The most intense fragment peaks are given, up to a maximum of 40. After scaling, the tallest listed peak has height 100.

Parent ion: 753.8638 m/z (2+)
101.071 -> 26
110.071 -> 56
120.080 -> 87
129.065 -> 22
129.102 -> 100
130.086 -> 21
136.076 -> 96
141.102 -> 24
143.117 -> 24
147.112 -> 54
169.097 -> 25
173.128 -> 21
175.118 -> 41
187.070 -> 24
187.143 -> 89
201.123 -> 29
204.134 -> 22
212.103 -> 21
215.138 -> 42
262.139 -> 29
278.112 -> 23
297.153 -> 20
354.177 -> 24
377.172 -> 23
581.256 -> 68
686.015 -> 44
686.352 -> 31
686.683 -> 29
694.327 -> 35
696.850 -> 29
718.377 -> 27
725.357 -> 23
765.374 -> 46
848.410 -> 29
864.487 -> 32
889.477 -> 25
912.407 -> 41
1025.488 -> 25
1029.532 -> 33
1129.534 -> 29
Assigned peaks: 101.071 [Imm-Q] | 120.080 [Imm-F] | 129.102 [y1-H2O] | 130.086 [y1-NH3] | 147.112 [y1] | 262.139 [y2] | 354.177 [b2] | 377.172 [y3] | 581.256 [y5] | 694.327 [y6] | 765.374 [y7] | 848.410 [y8-CH4SO] | 912.407 [y8] | 1025.488 [y9]
Call: [Gln->pyro-Glu]-QK[GG]QIM[Oxidation]ALGFDDK (0.99)
Monoisotopic mass: 1505.7184 Da
Precursor mass error: -3.6 ppm
Matched intensity: 41%
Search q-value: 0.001
Order not fixed by the main ion series: Q1-K2, G8-F9

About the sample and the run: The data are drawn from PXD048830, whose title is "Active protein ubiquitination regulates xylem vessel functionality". Species: Arabidopsis thaliana. Recorded for this sample: material: seedling; treatment: dexamethasone (DEX); dose: 10 uM; time: 6 h; medium: Murashige and Skoog medium; extract: ubiquitin remnant (K-ε-GG) peptide immunoprecipitation. Digestion protease: trypsin. Measured on Q Exactive Plus (HCD).